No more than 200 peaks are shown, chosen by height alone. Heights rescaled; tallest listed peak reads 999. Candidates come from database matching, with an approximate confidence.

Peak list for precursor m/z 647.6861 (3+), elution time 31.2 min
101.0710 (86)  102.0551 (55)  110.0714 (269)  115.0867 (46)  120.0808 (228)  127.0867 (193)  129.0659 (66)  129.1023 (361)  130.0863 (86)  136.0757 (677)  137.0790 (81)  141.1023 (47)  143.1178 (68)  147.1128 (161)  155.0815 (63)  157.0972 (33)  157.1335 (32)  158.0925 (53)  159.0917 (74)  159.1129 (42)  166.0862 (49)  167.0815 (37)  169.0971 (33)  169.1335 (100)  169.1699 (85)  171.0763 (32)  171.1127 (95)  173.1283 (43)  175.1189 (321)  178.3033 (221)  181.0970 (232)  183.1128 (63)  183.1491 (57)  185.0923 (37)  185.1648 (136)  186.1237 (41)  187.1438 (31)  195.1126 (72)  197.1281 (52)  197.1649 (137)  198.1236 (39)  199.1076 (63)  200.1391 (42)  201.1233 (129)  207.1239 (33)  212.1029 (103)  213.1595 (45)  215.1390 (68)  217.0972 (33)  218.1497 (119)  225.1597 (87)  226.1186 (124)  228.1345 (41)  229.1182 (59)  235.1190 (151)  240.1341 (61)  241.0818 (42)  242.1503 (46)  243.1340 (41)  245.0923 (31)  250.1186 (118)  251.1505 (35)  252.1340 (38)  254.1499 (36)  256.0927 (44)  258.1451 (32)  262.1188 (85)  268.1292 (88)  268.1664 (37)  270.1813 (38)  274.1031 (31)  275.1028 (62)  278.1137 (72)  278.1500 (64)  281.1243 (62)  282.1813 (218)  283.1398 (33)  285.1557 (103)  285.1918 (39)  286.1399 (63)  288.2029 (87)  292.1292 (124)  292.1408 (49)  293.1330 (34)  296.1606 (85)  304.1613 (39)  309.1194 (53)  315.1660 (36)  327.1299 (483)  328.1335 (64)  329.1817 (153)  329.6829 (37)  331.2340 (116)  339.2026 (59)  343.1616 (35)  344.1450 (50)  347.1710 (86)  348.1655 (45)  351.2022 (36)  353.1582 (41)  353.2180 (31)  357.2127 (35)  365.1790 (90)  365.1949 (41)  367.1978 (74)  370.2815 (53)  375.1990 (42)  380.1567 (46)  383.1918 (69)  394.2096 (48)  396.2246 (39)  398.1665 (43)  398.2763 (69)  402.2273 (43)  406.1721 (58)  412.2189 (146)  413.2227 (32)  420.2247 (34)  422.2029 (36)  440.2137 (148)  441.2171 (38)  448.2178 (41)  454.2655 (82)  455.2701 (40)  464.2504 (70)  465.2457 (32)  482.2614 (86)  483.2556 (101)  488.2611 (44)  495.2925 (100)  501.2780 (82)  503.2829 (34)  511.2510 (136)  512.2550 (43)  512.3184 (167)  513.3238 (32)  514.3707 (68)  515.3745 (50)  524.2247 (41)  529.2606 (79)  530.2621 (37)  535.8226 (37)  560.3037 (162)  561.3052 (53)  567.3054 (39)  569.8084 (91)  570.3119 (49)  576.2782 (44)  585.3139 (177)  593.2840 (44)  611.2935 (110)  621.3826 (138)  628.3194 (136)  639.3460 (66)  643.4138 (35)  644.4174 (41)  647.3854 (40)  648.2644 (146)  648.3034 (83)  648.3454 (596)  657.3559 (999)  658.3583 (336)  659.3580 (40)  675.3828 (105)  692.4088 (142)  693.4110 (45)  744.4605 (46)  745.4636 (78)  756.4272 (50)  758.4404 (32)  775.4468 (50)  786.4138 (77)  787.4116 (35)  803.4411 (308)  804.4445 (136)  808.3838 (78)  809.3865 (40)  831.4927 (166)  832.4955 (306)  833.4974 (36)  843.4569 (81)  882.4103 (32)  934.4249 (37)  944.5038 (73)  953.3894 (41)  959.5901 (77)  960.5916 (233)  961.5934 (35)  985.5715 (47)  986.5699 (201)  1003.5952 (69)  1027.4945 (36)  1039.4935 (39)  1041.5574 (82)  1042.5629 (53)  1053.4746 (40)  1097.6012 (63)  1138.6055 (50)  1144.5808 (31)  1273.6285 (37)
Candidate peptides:
1) KVGINYQPPTSVPGGDLAK - very strong
Modified residues: none
Calculated monoisotopic mass: 1940.0367 Da
Precursor mass error: -0.1 ppm
Matched intensity: 41%
Backbone bonds with an ion: 15 of 18
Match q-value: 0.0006
Organism: Scylla paramamosain
Order not shown by the fragments: K1-G3, G15-D16
Annotated peaks: 147.11 [y1], 218.15 [y2], 331.23 [y3], 503.28 [y5], 560.30 [y6], 657.36 [y7], 329.18 [y7^2], 756.43 [y8], 843.46 [y9], 944.50 [y10], 1041.56 [y11], 1138.61 [y12], 569.81 [y12^2], 285.19 [b3], 398.28 [b4], 512.32 [b5], 675.38 [b6], 803.44 [b7], 402.23 [b7^2], 129.10 [y1-18], 130.09 [y1-17], 200.14 [y2-18], 201.12 [y2-17], 639.35 [y7-18], 268.17 [b3-17], 495.29 [b5-17], 786.41 [b7-17], 370.28 [a4], 647.39 [a6], 775.45 [a7], 212.10 [PGG internal], 254.15 [VPG internal], 268.13 [PTS-18 internal], 270.18 [VGI internal], 278.15 [PPT-18 internal], 285.16 [GIN internal], 286.14 [PTS internal], 296.16 [PPT internal], 327.13 [PGGD internal], 343.16 [GGDL internal], 383.19 [PPTS internal], 406.17 [NYQ internal], 440.21 [PGGDL internal], 448.22 [GINY internal], 482.26 [PPTSV internal], 511.25 [PGGDLA internal], 101.07 [imm. Q], 136.08 [imm. Y], 137.08 [imm. Y iso1], 328.13 [PGGD internal iso1], 329.68 [y7^2 iso1], 441.22 [PGGDL internal iso1], 512.26 [PGGDLA internal iso1], 513.32 [b5 iso1], 561.31 [y6 iso1], 570.31 [y12^2 iso1], 658.36 [y7 iso1], 659.36 [y7 iso2], 787.41 [b7-17 iso1], 804.44 [b7 iso1], 1042.56 [y11 iso1]

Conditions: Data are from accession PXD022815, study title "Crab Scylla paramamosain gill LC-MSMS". The sample originates from Scylla paramamosain. The protein sample was treated with trypsin for digestion. Mass spectrometer Orbitrap Fusion Lumos, fragmentation HCD.